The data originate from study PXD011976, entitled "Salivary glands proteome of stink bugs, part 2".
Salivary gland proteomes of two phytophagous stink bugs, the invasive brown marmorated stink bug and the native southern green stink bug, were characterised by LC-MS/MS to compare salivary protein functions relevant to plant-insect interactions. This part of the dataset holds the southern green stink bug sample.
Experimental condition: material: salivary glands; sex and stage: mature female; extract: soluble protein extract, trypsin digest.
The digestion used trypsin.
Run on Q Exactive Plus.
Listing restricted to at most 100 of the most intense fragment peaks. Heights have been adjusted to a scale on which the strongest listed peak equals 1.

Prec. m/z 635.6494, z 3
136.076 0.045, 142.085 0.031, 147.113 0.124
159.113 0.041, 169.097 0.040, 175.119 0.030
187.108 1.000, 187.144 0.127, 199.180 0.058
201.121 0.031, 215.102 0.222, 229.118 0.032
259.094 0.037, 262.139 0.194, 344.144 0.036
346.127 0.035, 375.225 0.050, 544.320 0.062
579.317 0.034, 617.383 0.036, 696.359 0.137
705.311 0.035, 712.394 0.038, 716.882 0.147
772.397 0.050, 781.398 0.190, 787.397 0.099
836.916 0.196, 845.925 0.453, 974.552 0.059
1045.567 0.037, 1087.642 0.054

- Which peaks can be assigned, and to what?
  147.113 = y1, 187.108 = a2, 201.121 = int(VE-28), 215.102 = b2, 229.118 = int(VE), 259.094 = int(EE), 262.139 = y2, 344.144 = b3, 346.127 = int(TED), 375.225 = y3, 544.320 = y9^2, 716.882 = y12^2, 772.397 = y13-18^2, 781.398 = y13^2, 836.916 = y14-18^2, 845.925 = y14^2, 974.552 = y8, 1087.642 = y9

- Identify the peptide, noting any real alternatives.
  DVEETEDIKETQLIDK
Assignment confidence: secure

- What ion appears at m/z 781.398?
  That peak, m/z 781.398, is y13^2: the last 13 residues (ETEDIKETQLIDK), charge 2+.